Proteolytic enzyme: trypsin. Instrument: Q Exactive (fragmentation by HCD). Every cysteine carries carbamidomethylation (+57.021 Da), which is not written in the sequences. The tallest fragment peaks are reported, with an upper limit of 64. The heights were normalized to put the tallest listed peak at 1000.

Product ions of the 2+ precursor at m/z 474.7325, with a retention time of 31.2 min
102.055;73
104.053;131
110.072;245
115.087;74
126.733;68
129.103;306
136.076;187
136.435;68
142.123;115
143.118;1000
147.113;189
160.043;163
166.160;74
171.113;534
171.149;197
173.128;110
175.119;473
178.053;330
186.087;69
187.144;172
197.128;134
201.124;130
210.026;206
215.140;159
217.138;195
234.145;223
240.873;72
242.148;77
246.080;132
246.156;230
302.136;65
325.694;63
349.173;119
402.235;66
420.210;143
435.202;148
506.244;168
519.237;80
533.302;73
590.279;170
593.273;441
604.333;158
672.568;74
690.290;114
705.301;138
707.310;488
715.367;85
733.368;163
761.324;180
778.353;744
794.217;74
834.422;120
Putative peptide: GLANSAMER
Match confidence: confident, 99%
Runners-up: none
Modified residues: none
Molecular formula: C37H65N13O14S
Calculated monoisotopic mass: 947.4495 Da
Intensity explained: 46%
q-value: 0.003
Specificity: one end was not made by the enzyme
Peak annotations: a2 at 143.12, y7 at 778.35, b2 at 171.11, y6 at 707.31, y1 at 175.12, y5 at 593.27, y7-NH3 at 761.32, y4 at 506.24, y3 at 435.20, Imm-M at 104.05, y6-NH3 at 690.29, b3 at 242.15, Imm-E at 102.06, int. AN at 186.09